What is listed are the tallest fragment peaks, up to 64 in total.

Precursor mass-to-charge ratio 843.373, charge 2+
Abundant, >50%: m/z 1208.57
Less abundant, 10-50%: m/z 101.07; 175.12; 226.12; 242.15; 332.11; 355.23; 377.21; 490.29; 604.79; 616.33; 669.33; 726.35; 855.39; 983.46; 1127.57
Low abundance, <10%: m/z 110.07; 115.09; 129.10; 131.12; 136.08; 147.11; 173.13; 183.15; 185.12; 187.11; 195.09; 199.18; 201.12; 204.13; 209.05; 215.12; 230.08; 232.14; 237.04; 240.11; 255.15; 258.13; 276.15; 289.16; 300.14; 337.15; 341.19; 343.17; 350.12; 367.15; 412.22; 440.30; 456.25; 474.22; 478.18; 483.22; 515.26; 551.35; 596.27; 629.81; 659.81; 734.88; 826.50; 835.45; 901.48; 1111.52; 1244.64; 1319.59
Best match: C(mmts)SLQPQQEGPGPEGGR
P(correct): 0.99
Mods: methylthio (MMTS) blocking on C1
Formula: C67H108N22O25S2
Calculated monoisotopic mass: 1684.7297 Da
Share of listed intensity explained: 56%
Measured neutral mass: 1684.731 Da
What each peak is: 1208.57 (y12), 726.35 (y8), 604.79 (y12^2+), 332.11 (b3-H2O), 242.15 (int. LQ), 101.07 (imm Q), 983.46 (y10), 669.33 (y7), 175.12 (y1), 855.39 (y9), 659.81 (y13-H2O^2+), 237.04 (b2), 289.16 (y3), 596.27 (y12-NH3^2+), 483.22 (y10-H2O^2+), 350.12 (b3), 1111.52 (y11), 515.26 (y5), 1319.59 (y13-NH3), 478.18 (b4), 201.12 (int. SL), 173.13 (int. SL-CO), 232.14 (y2)

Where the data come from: In terms of species, the sample is from Gallus gallus. The sample: strain: specific-pathogen-free White Leghorn; material: spleen; time: 4 days post-infection. Proteolysis was carried out with trypsin. Source instrument: Q Exactive.